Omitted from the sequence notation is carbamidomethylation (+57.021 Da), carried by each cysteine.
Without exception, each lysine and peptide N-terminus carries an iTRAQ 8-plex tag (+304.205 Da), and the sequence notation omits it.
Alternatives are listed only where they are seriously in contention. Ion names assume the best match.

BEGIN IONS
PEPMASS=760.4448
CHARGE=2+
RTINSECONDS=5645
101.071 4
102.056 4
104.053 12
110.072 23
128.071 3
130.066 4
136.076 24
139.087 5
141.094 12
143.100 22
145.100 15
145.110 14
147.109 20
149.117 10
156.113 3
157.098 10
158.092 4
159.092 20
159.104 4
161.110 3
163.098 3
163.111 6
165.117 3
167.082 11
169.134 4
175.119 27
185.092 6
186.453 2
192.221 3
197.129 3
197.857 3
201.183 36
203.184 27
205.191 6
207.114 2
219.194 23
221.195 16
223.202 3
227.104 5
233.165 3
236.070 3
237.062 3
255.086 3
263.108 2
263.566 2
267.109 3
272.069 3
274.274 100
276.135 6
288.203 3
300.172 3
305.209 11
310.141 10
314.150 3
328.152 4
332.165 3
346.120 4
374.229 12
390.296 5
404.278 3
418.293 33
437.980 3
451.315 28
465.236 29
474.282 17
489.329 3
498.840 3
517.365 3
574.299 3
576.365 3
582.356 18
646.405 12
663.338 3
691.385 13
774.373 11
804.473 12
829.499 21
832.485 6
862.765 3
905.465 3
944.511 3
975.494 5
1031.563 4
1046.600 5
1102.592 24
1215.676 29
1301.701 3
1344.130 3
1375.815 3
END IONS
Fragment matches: y1 +R 175.119, y2 +I 288.203, y3 +W 474.282, y6 +LLE 829.499, y7 +D 944.511, y8 +S 1031.563, y9 +A 1102.592, b1 +L 418.293, b2 +A 489.329, b3 +S 576.365, b4 +D 691.385, b5 +L 804.473, b7 +LE 1046.600, y1-NH3 158.092, a1 390.296, immonium E 102.056, immonium W 159.092
Top candidate: LASDLLEWIR
Reliability: 0.99
PTMs: only the fixed ones
Molecular formula: C63[13C]7H114N17[15N]O19
Share of listed intensity explained: 22%
Bonds covered: 8 of 9
Residues the ladder does not order: L6-E7

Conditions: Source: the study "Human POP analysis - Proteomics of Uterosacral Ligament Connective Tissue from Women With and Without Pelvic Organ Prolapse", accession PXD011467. The biological material was derived from Homo sapiens. The sample: material: uterosacral ligament connective tissue. The peptides come from proteins digested with trypsin. These spectra were measured on Q Exactive.